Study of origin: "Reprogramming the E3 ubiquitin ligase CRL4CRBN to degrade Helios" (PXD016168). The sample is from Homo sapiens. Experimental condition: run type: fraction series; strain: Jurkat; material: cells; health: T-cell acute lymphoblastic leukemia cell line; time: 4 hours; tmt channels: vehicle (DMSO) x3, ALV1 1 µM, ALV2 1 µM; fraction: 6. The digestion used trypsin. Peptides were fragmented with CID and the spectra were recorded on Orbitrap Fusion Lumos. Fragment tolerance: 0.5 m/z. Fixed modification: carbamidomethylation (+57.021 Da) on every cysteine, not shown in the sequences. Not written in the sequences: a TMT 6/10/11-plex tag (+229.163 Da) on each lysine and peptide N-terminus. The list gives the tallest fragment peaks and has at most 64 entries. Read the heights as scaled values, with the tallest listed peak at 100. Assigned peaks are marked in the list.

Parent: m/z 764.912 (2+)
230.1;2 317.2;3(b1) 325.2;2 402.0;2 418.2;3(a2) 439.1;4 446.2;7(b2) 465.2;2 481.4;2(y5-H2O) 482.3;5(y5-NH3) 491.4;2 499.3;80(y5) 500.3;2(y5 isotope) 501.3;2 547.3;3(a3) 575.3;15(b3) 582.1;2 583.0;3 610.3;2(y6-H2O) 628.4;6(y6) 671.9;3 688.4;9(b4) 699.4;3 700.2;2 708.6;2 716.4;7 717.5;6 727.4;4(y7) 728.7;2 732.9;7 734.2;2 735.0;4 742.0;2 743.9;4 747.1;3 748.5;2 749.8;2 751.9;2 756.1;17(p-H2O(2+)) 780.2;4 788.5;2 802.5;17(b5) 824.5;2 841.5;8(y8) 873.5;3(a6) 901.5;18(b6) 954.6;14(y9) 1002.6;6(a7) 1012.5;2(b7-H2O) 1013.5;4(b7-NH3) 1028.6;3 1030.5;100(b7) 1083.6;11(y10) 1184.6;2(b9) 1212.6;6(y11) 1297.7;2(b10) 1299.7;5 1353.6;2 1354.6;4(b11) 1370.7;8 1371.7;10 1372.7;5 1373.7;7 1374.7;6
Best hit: SEELNVEPGLGR (99%)
Chemical formula: C62[13C]4H110N17[15N]O23 | Calculated mass: 1527.8096 Da | Observed mass: 1527.809 Da | Order taken from the database: P8-G9